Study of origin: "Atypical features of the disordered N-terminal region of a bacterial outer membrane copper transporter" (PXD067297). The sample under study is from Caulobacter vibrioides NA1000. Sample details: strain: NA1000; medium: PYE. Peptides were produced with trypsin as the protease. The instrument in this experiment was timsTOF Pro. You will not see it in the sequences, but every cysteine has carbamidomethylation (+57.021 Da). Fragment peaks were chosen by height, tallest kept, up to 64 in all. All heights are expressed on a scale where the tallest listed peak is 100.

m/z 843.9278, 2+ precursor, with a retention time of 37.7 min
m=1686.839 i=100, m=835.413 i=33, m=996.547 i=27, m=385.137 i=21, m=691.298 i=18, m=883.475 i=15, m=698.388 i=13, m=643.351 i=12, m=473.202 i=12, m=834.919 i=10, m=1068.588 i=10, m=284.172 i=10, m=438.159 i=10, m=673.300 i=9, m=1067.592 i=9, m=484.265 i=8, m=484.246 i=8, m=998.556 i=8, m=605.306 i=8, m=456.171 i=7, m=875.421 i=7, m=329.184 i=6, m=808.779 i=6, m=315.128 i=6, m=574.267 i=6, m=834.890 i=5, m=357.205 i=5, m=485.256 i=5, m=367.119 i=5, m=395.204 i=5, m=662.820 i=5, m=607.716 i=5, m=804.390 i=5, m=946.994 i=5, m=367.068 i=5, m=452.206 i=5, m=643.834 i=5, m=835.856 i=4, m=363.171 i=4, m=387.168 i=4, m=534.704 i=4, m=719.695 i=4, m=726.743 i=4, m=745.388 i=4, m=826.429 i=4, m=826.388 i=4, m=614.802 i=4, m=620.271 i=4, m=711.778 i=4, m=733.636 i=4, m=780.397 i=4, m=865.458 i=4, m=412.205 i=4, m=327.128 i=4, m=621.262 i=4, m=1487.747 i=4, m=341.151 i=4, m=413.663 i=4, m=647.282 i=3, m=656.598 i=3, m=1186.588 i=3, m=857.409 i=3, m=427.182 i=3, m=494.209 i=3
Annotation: 284.17 = y2 | 484.25 = y4 | 698.39 = y6 | 883.48 = y8 | 996.55 = y9 | 1067.59 = y10 | 643.35 = y12^2+ | 1487.75 = y14 | 315.13 = b3 | 473.20 = b5 | 620.27 = b6 | 691.30 = b7 | 804.39 = b8 | 875.42 = b9 | 395.20 = y3-H2O | 865.46 = y8-H2O | 385.14 = b4-NH3 | 456.17 = b5-NH3 | 673.30 = b7-H2O | 857.41 = b9-H2O | 1186.59 = b12-NH3 | 834.92 = prec-H2O^2+ | 835.41 = prec-NH3^2+ | 1686.84 = prec | 329.18 = int. NTI | 1068.59 = y10 isotope
Candidate: QADSAFALANTIAEHK
Match confidence: 99%
Alternatives: none in contention
Modified residues: none | Mass error: +2.2 ppm | Bonds covered: 11 of 15 | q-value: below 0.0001 | Source protein: O-succinylhomoserine sulfhydrylase (metZ, A0A0H3C9I9) | Location: 267-282 | Organism: Caulobacter vibrioides